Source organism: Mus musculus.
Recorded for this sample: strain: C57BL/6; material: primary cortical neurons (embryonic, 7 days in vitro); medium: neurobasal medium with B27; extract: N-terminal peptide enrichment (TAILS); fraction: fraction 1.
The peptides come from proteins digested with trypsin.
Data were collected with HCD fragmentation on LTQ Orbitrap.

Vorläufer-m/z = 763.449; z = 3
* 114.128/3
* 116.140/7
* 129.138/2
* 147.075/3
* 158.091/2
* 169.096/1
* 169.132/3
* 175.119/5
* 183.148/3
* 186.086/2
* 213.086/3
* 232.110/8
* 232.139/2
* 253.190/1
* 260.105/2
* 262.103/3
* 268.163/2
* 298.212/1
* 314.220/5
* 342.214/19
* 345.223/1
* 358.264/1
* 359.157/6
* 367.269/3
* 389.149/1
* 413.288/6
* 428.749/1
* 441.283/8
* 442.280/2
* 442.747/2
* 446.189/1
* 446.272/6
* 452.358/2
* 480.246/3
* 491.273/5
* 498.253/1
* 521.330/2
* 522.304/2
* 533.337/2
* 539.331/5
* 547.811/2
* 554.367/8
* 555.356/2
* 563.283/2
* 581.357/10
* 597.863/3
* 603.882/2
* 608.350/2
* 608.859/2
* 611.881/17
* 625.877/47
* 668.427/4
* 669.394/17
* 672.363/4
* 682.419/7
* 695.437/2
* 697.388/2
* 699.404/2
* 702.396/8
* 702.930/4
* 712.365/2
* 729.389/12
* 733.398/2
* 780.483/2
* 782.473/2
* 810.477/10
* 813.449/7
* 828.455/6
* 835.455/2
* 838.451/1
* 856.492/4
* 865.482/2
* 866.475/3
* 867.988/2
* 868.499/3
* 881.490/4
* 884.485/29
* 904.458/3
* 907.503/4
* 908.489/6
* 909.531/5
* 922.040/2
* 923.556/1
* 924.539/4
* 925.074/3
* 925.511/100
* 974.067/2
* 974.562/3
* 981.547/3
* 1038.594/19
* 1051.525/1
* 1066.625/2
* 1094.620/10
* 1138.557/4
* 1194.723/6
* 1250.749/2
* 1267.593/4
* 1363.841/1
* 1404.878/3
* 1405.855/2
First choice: GQK[Dimethyl]VLDSGAPIK[Dimethyl]IPVGPETLGR
P(correct): 0.90
Calculated monoisotopic mass: 2287.3264 Da
Bonds covered: 18 of 21
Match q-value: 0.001
Protein's organism: Mus musculus
Observed mass: 2287.325 Da
Peak assignments:
| m/z | ion |
|---|---|
| 158.091 | a2+ |
| 169.096 | AP internal |
| 175.119 | y1+ |
| 186.086 | b2+ |
| 232.139 | y2+ |
| 314.220 | a3+ |
| 342.214 | b3+ |
| 345.223 | y3+ |
| 367.269 | PIK[Dimethyl] internal |
| 413.288 | a4+ |
| 441.283 | b4+ |
| 442.747 | b9++ |
| 446.272 | y4+ |
| 480.246 | PVGPE internal |
| 491.273 | b10++ |
| 498.253 | PETLG internal |
| 547.811 | b11++ |
| 554.367 | b5+ |
| 597.863 | y11++ |
| 625.877 | b12++ |
| 669.394 | b6+ |
| 672.363 | y6+ |
| 682.419 | b13++ |
| 702.930 | y13++ |
| 712.365 | y7-NH3+ |
| 729.389 | y7+ |
| 780.483 | b15++ |
| 810.477 | y16++ |
| 813.449 | b8+ |
| 828.455 | y8+ |
| 856.492 | a9+ |
| 866.475 | b9-H2O+ |
| 867.988 | y17++ |
| 884.485 | b9+ |
| 907.503 | y9-H2O+ |
| 908.489 | y9-NH3+ |
| 922.040 | b18++ |
| 924.539 | y18++ |
| 925.511 | y9+ |
| 974.067 | y19++ |
| 974.562 | y19++ iso1 |
| 981.547 | b10+ |
| 1038.594 | y10+ |
| 1066.625 | a11+ |
| 1094.620 | b11+ |
| 1194.723 | y11+ |
| 1250.749 | b12+ |
| 1363.841 | b13+ |